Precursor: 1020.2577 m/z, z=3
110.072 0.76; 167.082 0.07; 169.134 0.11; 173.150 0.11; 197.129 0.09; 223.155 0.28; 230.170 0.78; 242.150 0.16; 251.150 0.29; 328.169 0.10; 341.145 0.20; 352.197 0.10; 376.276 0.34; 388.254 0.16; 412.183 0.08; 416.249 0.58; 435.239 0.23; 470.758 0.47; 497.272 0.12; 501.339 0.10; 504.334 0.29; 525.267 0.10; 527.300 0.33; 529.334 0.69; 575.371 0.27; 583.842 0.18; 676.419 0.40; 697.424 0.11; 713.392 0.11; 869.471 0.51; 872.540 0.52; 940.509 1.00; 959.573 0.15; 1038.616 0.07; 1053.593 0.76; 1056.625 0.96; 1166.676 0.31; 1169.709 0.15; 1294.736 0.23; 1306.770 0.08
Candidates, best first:
  (tmt)-WLPAGDALLQMITIHLPSPVTAQK(tmt) (99%)
Modifications: a TMT 6/10/11-plex tag on the N-terminus and a TMT 6/10/11-plex tag on K24 | Chemical formula: C136[13C]8H234N32[15N]2O36S | Calculated mass: 3057.7455 Da | Mass error: +1.9 ppm | Intensity explained: 86% | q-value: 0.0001 | Source protein: Elongation factor 2 (EEF2, P13639) | Residues: 343-366
Peak assignments:
110.072 0.76 imm. H; 167.082 0.07 unknown; 169.134 0.11 internal PV-CO; 173.150 0.11 unknown; 197.129 0.09 internal PV; 223.155 0.28 internal IH-CO; 230.170 0.78 whole tag; 242.150 0.16 internal LQ; 251.150 0.29 internal IH; 328.169 0.10 unknown; 341.145 0.20 internal PAGD; 352.197 0.10 internal TIH; 376.276 0.34 y1+; 388.254 0.16 unknown; 412.183 0.08 internal PAGDA; 416.249 0.58 b1+; 435.239 0.23 unknown; 470.758 0.47 unknown; 497.272 0.12 internal PVTAQ; 501.339 0.10 a2+; 504.334 0.29 y2+; 525.267 0.10 internal PAGDAL; 527.300 0.33 unknown; 529.334 0.69 b2+; 575.371 0.27 y3+; 583.842 0.18 unknown; 676.419 0.40 y4+; 697.424 0.11 b4+; 713.392 0.11 unknown; 869.471 0.51 b6+; 872.540 0.52 y6+; 940.509 1.00 b7+; 959.573 0.15 y7+; 1038.616 0.07 y8-H2O+; 1053.593 0.76 b8+; 1056.625 0.96 y8+; 1166.676 0.31 b9+; 1169.709 0.15 y9+; 1294.736 0.23 b10+; 1306.770 0.08 y10+

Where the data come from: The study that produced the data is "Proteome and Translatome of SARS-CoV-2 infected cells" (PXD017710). The sample analysed here came from Homo sapiens. Sample details: run type: fraction series; material: cells; fraction: 8. Digested with trypsin. MS/MS on Q Exactive HF, fragmentation by HCD.